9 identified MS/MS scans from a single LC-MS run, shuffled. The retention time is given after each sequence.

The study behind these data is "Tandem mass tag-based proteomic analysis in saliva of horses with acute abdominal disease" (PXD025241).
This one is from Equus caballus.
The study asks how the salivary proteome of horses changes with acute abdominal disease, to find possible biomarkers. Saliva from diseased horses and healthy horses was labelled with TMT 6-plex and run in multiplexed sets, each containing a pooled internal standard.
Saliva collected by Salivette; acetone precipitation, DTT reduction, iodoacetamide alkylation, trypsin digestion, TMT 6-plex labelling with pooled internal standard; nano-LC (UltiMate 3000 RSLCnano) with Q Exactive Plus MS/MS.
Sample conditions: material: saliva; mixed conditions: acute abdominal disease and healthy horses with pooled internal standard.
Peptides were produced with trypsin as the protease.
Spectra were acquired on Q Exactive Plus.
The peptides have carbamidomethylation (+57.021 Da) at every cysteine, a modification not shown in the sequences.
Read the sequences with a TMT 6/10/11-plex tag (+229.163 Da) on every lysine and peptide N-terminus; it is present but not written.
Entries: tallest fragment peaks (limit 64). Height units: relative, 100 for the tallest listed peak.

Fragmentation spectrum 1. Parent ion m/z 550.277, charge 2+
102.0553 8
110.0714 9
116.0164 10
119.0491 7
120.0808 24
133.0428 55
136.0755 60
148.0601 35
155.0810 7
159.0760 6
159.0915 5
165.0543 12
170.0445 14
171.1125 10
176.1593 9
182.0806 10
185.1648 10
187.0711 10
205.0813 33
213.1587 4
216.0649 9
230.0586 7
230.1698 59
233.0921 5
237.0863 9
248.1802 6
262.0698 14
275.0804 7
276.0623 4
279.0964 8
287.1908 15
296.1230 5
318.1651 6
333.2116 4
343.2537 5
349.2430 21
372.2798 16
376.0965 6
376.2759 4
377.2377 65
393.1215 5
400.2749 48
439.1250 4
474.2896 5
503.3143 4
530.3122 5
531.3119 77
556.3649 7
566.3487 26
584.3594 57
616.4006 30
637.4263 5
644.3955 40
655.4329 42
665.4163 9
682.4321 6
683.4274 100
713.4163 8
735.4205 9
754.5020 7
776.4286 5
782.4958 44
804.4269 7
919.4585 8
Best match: FPGLCNY (98%)
Ion assignments:
102.0553 8 ?
110.0714 9 ?
116.0164 10 ?
119.0491 7 ?
120.0808 24 imm. F
133.0428 55 imm. C(cam)
136.0755 60 imm. Y
148.0601 35 ?
155.0810 7 ?
159.0760 6 ?
159.0915 5 ?
165.0543 12 ?
170.0445 14 ?
171.1125 10 ?
176.1593 9 ?
182.0806 10 y1
185.1648 10 ?
187.0711 10 ?
205.0813 33 ?
213.1587 4 ?
216.0649 9 ?
230.0586 7 ?
230.1698 59 cleaved tag
233.0921 5 ?
237.0863 9 ?
248.1802 6 ?
262.0698 14 ?
275.0804 7 ?
276.0623 4 ?
279.0964 8 y2-NH3
287.1908 15 ?
296.1230 5 y2
318.1651 6 ?
333.2116 4 ?
343.2537 5 ?
349.2430 21 a1
372.2798 16 ?
376.0965 6 ?
376.2759 4 ?
377.2377 65 b1
393.1215 5 ?
400.2749 48 ?
439.1250 4 y3-NH3
474.2896 5 b2
503.3143 4 a3
530.3122 5 ?
531.3119 77 b3
556.3649 7 ?
566.3487 26 ?
584.3594 57 ?
616.4006 30 a4
637.4263 5 ?
644.3955 40 b4
655.4329 42 ?
665.4163 9 ?
682.4321 6 ?
683.4274 100 ?
713.4163 8 ?
735.4205 9 ?
754.5020 7 ?
776.4286 5 a5
782.4958 44 ?
804.4269 7 b5
919.4585 8 ?
Eluted at 99.1 min

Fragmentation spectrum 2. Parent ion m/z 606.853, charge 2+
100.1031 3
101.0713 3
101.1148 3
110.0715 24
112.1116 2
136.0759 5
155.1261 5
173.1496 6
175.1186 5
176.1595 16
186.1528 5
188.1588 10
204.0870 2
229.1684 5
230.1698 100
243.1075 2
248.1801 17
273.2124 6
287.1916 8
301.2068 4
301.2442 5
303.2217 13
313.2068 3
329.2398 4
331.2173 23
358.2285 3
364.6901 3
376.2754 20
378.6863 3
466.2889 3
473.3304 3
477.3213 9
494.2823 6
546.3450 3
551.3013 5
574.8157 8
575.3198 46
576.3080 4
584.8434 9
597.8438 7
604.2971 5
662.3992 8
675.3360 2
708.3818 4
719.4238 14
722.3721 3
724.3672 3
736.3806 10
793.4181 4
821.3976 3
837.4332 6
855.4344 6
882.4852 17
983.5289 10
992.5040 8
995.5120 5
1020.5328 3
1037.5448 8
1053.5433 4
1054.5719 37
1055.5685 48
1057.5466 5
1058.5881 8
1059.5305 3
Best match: TYGGQTK (95%)
Ion assignments:
100.1031 3 ?
101.0713 3 imm. Q
101.1148 3 ?
110.0715 24 ?
112.1116 2 ?
136.0759 5 imm. Y
155.1261 5 ?
173.1496 6 ?
175.1186 5 ?
176.1595 16 ?
186.1528 5 ?
188.1588 10 ?
204.0870 2 ?
229.1684 5 ?
230.1698 100 cleaved tag
243.1075 2 GGQ internal
248.1801 17 ?
273.2124 6 ?
287.1916 8 ?
301.2068 4 ?
301.2442 5 ?
303.2217 13 a1
313.2068 3 ?
329.2398 4 ?
331.2173 23 b1
358.2285 3 ?
364.6901 3 ?
376.2754 20 y1
378.6863 3 ?
466.2889 3 a2
473.3304 3 ?
477.3213 9 y2
494.2823 6 b2
546.3450 3 ?
551.3013 5 b3
574.8157 8 ?
575.3198 46 ?
576.3080 4 ?
584.8434 9 ?
597.8438 7 precursor-H2O++
604.2971 5 ?
662.3992 8 y4
675.3360 2 ?
708.3818 4 a5
719.4238 14 y5
722.3721 3 ?
724.3672 3 ?
736.3806 10 b5
793.4181 4 ?
821.3976 3 ?
837.4332 6 b6
855.4344 6 ?
882.4852 17 y6
983.5289 10 ?
992.5040 8 ?
995.5120 5 ?
1020.5328 3 ?
1037.5448 8 ?
1053.5433 4 ?
1054.5719 37 ?
1055.5685 48 ?
1057.5466 5 ?
1058.5881 8 ?
1059.5305 3 ?
Eluted at 52.3 min

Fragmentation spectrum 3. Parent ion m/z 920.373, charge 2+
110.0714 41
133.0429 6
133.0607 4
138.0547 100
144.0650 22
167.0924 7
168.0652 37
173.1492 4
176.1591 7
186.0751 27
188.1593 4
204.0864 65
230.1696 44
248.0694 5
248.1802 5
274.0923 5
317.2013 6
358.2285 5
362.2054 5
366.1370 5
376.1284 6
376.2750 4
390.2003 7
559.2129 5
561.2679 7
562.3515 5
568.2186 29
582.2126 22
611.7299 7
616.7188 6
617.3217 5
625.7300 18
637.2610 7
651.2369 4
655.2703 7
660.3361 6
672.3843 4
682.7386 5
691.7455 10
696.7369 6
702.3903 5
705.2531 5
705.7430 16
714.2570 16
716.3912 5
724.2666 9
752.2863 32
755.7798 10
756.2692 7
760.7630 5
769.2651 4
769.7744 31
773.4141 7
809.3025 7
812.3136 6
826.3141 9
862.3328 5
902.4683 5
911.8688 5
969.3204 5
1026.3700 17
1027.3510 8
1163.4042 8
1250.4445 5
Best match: CCSN(deam)GCGHSCQIAV (99%)
Ion assignments:
110.0714 41 imm. H
133.0429 6 imm. C(cam)
133.0607 4 ?
138.0547 100 ?
144.0650 22 ?
167.0924 7 ?
168.0652 37 ?
173.1492 4 ?
176.1591 7 ?
186.0751 27 ?
188.1593 4 ?
204.0864 65 ?
230.1696 44 cleaved tag
248.0694 5 ?
248.1802 5 ?
274.0923 5 ?
317.2013 6 ?
358.2285 5 ?
362.2054 5 a1
366.1370 5 ?
376.1284 6 SCQ internal
376.2750 4 ?
390.2003 7 b1
559.2129 5 ?
561.2679 7 ?
562.3515 5 ?
568.2186 29 ?
582.2126 22 b8++
611.7299 7 ?
616.7188 6 b9-H2O++
617.3217 5 ?
625.7300 18 b9++
637.2610 7 b3
651.2369 4 ?
655.2703 7 ?
660.3361 6 ?
672.3843 4 ?
682.7386 5 ?
691.7455 10 ?
696.7369 6 b10-H2O++
702.3903 5 ?
705.2531 5 ?
705.7430 16 b10++
714.2570 16 ?
716.3912 5 ?
724.2666 9 ?
752.2863 32 b4
755.7798 10 ?
756.2692 7 ?
760.7630 5 b11-H2O++
769.2651 4 ?
769.7744 31 b11++
773.4141 7 ?
809.3025 7 b5
812.3136 6 ?
826.3141 9 b12++
862.3328 5 ?
902.4683 5 ?
911.8688 5 precursor-NH3++
969.3204 5 ?
1026.3700 17 b7
1027.3510 8 ?
1163.4042 8 b8
1250.4445 5 b9
Eluted at 64.2 min

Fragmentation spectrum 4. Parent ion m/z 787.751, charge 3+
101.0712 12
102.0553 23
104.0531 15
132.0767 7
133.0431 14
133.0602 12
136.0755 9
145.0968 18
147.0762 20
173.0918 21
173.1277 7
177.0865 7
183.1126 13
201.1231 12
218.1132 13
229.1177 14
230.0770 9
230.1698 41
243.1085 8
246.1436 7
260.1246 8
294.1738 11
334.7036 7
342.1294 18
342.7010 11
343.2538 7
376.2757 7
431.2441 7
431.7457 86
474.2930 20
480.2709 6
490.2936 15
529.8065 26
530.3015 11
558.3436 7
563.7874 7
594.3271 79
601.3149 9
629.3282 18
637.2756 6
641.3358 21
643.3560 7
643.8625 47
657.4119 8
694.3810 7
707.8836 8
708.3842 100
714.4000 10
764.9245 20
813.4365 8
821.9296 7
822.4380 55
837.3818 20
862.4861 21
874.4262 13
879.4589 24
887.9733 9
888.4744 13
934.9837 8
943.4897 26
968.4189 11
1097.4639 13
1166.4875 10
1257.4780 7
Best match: KCDPVEVELDNQVVTAS (99%)
Ion assignments:
101.0712 12 imm. Q
102.0553 23 imm. E
104.0531 15 ?
132.0767 7 ?
133.0431 14 imm. C(cam)
133.0602 12 ?
136.0755 9 ?
145.0968 18 TA-CO internal
147.0762 20 ?
173.0918 21 TA internal
173.1277 7 VT-CO internal
177.0865 7 y2
183.1126 13 VT-H2O internal
201.1231 12 VT internal
218.1132 13 ?
229.1177 14 VE internal
230.0770 9 DN internal
230.1698 41 cleaved tag
243.1085 8 NQ internal
246.1436 7 ?
260.1246 8 y3-H2O
294.1738 11 ?
334.7036 7 ?
342.1294 18 ?
342.7010 11 ?
343.2538 7 ?
376.2757 7 ?
431.2441 7 ?
431.7457 86 b3++
474.2930 20 ?
480.2709 6 b4++
490.2936 15 ?
529.8065 26 b5++
530.3015 11 ?
558.3436 7 ?
563.7874 7 ?
594.3271 79 b6++
601.3149 9 ?
629.3282 18 ?
637.2756 6 ?
641.3358 21 ?
643.3560 7 ?
643.8625 47 b7++
657.4119 8 ?
694.3810 7 ?
707.8836 8 ?
708.3842 100 b8++
714.4000 10 ?
764.9245 20 b9++
813.4365 8 b10-H2O++
821.9296 7 ?
822.4380 55 b10++
837.3818 20 ?
862.4861 21 b3
874.4262 13 ?
879.4589 24 b11++
887.9733 9 ?
888.4744 13 ?
934.9837 8 b12-NH3++
943.4897 26 b12++
968.4189 11 ?
1097.4639 13 ?
1166.4875 10 ?
1257.4780 7 ?
Eluted at 87.5 min

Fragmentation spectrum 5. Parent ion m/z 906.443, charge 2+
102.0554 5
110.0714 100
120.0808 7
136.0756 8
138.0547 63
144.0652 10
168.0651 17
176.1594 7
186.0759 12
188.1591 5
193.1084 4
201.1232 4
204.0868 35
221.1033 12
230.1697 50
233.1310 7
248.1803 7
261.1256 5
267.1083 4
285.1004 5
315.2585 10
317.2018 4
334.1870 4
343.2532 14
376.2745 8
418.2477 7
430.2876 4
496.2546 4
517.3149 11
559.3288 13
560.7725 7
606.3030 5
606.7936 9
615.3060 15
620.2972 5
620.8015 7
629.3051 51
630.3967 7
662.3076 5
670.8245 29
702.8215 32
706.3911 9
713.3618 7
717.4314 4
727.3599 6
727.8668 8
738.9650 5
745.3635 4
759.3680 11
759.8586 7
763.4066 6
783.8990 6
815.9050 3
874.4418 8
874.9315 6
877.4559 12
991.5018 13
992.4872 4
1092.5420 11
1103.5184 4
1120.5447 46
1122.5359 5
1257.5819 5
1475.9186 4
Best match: ISEFGNNEHM(ox)ILY (99%)
Ion assignments:
102.0554 5 imm. E
110.0714 100 imm. H
120.0808 7 imm. F
136.0756 8 imm. Y
138.0547 63 ?
144.0652 10 ?
168.0651 17 ?
176.1594 7 ?
186.0759 12 ?
188.1591 5 ?
193.1084 4 ?
201.1232 4 ?
204.0868 35 ?
221.1033 12 ?
230.1697 50 cleaved tag
233.1310 7 M(ox)I-CO internal
248.1803 7 ?
261.1256 5 M(ox)I internal
267.1083 4 EH internal
285.1004 5 HM(ox) internal
315.2585 10 a1
317.2018 4 ?
334.1870 4 ?
343.2532 14 b1
376.2745 8 ?
418.2477 7 ?
430.2876 4 b2
496.2546 4 ?
517.3149 11 ?
559.3288 13 b3
560.7725 7 ?
606.3030 5 ?
606.7936 9 ?
615.3060 15 ?
620.2972 5 b9-H2O++
620.8015 7 b9-NH3++
629.3051 51 b9++
630.3967 7 ?
662.3076 5 ?
670.8245 29 ?
702.8215 32 b10++
706.3911 9 b4
713.3618 7 ?
717.4314 4 ?
727.3599 6 ?
727.8668 8 ?
738.9650 5 ?
745.3635 4 ?
759.3680 11 b11++
759.8586 7 ?
763.4066 6 b5
783.8990 6 ?
815.9050 3 b12++
874.4418 8 precursor-CH4SO++
874.9315 6 ?
877.4559 12 b6
991.5018 13 b7
992.4872 4 ?
1092.5420 11 a8
1103.5184 4 b8-NH3
1120.5447 46 b8
1122.5359 5 ?
1257.5819 5 b9
1475.9186 4 ?
Eluted at 90.9 min

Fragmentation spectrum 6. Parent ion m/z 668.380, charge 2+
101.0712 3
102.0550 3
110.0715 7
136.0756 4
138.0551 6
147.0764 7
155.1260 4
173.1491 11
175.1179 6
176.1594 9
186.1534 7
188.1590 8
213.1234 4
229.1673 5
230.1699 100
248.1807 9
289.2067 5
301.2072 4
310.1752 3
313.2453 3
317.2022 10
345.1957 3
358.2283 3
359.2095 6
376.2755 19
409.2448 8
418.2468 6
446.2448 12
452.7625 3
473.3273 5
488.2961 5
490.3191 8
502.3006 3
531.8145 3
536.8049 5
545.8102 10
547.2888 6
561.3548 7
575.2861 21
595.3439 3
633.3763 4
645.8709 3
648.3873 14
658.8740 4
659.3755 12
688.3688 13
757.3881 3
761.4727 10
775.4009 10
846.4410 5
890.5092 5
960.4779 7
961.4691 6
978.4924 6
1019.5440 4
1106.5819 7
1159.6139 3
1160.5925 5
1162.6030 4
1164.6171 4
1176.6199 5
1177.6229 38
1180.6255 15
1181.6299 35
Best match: SEELSANK (99%)
Ion assignments:
101.0712 3 ?
102.0550 3 imm. E
110.0715 7 ?
136.0756 4 ?
138.0551 6 ?
147.0764 7 ?
155.1260 4 ?
173.1491 11 ?
175.1179 6 ?
176.1594 9 ?
186.1534 7 ?
188.1590 8 ?
213.1234 4 ?
229.1673 5 ?
230.1699 100 cleaved tag
248.1807 9 ?
289.2067 5 a1
301.2072 4 ?
310.1752 3 ?
313.2453 3 ?
317.2022 10 b1
345.1957 3 ?
358.2283 3 ?
359.2095 6 ?
376.2755 19 y1
409.2448 8 ?
418.2468 6 a2
446.2448 12 b2
452.7625 3 ?
473.3273 5 ?
488.2961 5 ?
490.3191 8 y2
502.3006 3 ?
531.8145 3 ?
536.8049 5 ?
545.8102 10 ?
547.2888 6 a3
561.3548 7 y3
575.2861 21 b3
595.3439 3 ?
633.3763 4 ?
645.8709 3 ?
648.3873 14 y4
658.8740 4 ?
659.3755 12 precursor-H2O++
688.3688 13 b4
757.3881 3 b5-H2O
761.4727 10 y5
775.4009 10 b5
846.4410 5 b6
890.5092 5 y6
960.4779 7 b7
961.4691 6 ?
978.4924 6 ?
1019.5440 4 y7
1106.5819 7 ?
1159.6139 3 ?
1160.5925 5 ?
1162.6030 4 ?
1164.6171 4 ?
1176.6199 5 ?
1177.6229 38 ?
1180.6255 15 ?
1181.6299 35 ?
Eluted at 59.3 min

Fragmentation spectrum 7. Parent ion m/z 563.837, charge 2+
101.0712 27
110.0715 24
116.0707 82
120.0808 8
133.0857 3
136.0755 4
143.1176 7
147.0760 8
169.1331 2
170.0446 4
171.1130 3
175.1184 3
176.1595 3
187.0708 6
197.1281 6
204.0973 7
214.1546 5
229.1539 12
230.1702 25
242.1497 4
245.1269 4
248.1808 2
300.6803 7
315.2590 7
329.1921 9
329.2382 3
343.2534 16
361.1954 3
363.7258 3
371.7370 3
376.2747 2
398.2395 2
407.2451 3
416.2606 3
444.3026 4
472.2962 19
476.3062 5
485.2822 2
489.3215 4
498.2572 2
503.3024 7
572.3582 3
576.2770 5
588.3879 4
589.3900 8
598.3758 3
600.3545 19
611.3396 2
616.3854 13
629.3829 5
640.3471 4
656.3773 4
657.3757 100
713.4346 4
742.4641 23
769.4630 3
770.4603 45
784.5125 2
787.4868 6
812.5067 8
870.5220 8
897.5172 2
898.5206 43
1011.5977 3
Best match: LEQGIQLP (99%)
Ion assignments:
101.0712 27 imm. Q
110.0715 24 ?
116.0707 82 y1
120.0808 8 ?
133.0857 3 ?
136.0755 4 ?
143.1176 7 GI-CO internal
147.0760 8 ?
169.1331 2 ?
170.0446 4 ?
171.1130 3 GI internal
175.1184 3 ?
176.1595 3 ?
187.0708 6 ?
197.1281 6 ?
204.0973 7 ?
214.1546 5 IQ-CO internal
229.1539 12 y2
230.1702 25 cleaved tag
242.1497 4 IQ internal
245.1269 4 ?
248.1808 2 ?
300.6803 7 ?
315.2590 7 a1
329.1921 9 ?
329.2382 3 ?
343.2534 16 b1
361.1954 3 ?
363.7258 3 ?
371.7370 3 ?
376.2747 2 ?
398.2395 2 ?
407.2451 3 ?
416.2606 3 ?
444.3026 4 a2
472.2962 19 b2
476.3062 5 ?
485.2822 2 ?
489.3215 4 ?
498.2572 2 ?
503.3024 7 ?
572.3582 3 a3
576.2770 5 ?
588.3879 4 ?
589.3900 8 ?
598.3758 3 ?
600.3545 19 b3
611.3396 2 ?
616.3854 13 ?
629.3829 5 a4
640.3471 4 b4-NH3
656.3773 4 ?
657.3757 100 b4
713.4346 4 ?
742.4641 23 a5
769.4630 3 ?
770.4603 45 b5
784.5125 2 ?
787.4868 6 ?
812.5067 8 ?
870.5220 8 a6
897.5172 2 ?
898.5206 43 b6
1011.5977 3 b7
Eluted at 98.0 min

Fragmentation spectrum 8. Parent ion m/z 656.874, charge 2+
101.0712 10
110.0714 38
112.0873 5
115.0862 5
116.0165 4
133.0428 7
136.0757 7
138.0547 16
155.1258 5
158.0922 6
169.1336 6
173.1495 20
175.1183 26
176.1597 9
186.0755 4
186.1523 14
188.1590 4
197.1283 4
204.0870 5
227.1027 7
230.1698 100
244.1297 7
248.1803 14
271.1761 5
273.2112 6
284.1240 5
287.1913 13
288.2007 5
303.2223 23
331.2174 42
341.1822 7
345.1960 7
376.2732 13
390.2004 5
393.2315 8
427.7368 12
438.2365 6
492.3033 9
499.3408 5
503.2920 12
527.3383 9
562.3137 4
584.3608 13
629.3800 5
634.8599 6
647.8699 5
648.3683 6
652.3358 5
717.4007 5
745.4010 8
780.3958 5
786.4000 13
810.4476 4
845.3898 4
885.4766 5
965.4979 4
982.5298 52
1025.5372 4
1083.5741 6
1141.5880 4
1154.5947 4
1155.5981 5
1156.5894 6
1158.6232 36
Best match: TPVGPESQIR (99%)
Ion assignments:
101.0712 10 imm. Q
110.0714 38 ?
112.0873 5 imm. R-NH3
115.0862 5 ?
116.0165 4 ?
133.0428 7 ?
136.0757 7 ?
138.0547 16 ?
155.1258 5 ?
158.0922 6 y1-NH3
169.1336 6 ?
173.1495 20 ?
175.1183 26 y1
176.1597 9 ?
186.0755 4 ?
186.1523 14 ?
188.1590 4 ?
197.1283 4 ?
204.0870 5 ?
227.1027 7 ?
230.1698 100 cleaved tag
244.1297 7 ?
248.1803 14 ?
271.1761 5 y2-NH3
273.2112 6 ?
284.1240 5 GPE internal
287.1913 13 ?
288.2007 5 y2
303.2223 23 a1
331.2174 42 b1
341.1822 7 ?
345.1960 7 ?
376.2732 13 ?
390.2004 5 ?
393.2315 8 ?
427.7368 12 ?
438.2365 6 ?
492.3033 9 ?
499.3408 5 a3
503.2920 12 y4
527.3383 9 b3
562.3137 4 ?
584.3608 13 b4
629.3800 5 ?
634.8599 6 ?
647.8699 5 precursor-H2O++
648.3683 6 precursor-NH3++
652.3358 5 ?
717.4007 5 ?
745.4010 8 ?
780.3958 5 ?
786.4000 13 y7
810.4476 4 b6
845.3898 4 ?
885.4766 5 y8
965.4979 4 y9-NH3
982.5298 52 y9
1025.5372 4 b8
1083.5741 6 ?
1141.5880 4 ?
1154.5947 4 ?
1155.5981 5 ?
1156.5894 6 ?
1158.6232 36 ?
Eluted at 61.6 min

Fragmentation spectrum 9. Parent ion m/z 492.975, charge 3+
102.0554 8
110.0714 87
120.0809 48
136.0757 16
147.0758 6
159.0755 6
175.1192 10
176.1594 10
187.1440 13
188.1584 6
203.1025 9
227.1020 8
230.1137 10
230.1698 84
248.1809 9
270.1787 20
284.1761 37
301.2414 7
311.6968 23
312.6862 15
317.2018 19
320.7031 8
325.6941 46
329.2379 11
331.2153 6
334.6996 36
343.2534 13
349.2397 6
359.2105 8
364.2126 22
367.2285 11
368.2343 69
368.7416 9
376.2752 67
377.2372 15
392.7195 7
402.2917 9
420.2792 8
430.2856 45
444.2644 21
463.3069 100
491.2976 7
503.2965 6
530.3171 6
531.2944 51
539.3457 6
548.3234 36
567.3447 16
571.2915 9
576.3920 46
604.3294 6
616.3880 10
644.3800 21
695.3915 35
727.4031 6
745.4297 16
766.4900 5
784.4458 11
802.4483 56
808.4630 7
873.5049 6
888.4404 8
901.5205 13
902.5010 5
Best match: VDSLTGVLSK (99%)
Ion assignments:
102.0554 8 ?
110.0714 87 ?
120.0809 48 ?
136.0757 16 ?
147.0758 6 ?
159.0755 6 ?
175.1192 10 ?
176.1594 10 ?
187.1440 13 ?
188.1584 6 ?
203.1025 9 ?
227.1020 8 ?
230.1137 10 ?
230.1698 84 cleaved tag
248.1809 9 ?
270.1787 20 GVL internal
284.1761 37 ?
301.2414 7 a1
311.6968 23 ?
312.6862 15 ?
317.2018 19 ?
320.7031 8 ?
325.6941 46 ?
329.2379 11 b1
331.2153 6 ?
334.6996 36 ?
343.2534 13 ?
349.2397 6 ?
359.2105 8 ?
364.2126 22 ?
367.2285 11 ?
368.2343 69 ?
368.7416 9 ?
376.2752 67 y1
377.2372 15 ?
392.7195 7 ?
402.2917 9 ?
420.2792 8 ?
430.2856 45 ?
444.2644 21 b2
463.3069 100 y2
491.2976 7 ?
503.2965 6 a3
530.3171 6 ?
531.2944 51 b3
539.3457 6 ?
548.3234 36 ?
567.3447 16 ?
571.2915 9 ?
576.3920 46 y3
604.3294 6 ?
616.3880 10 a4
644.3800 21 b4
695.3915 35 ?
727.4031 6 ?
745.4297 16 b5
766.4900 5 ?
784.4458 11 b6-H2O
802.4483 56 b6
808.4630 7 ?
873.5049 6 ?
888.4404 8 ?
901.5205 13 b7
902.5010 5 ?
Eluted at 91.4 min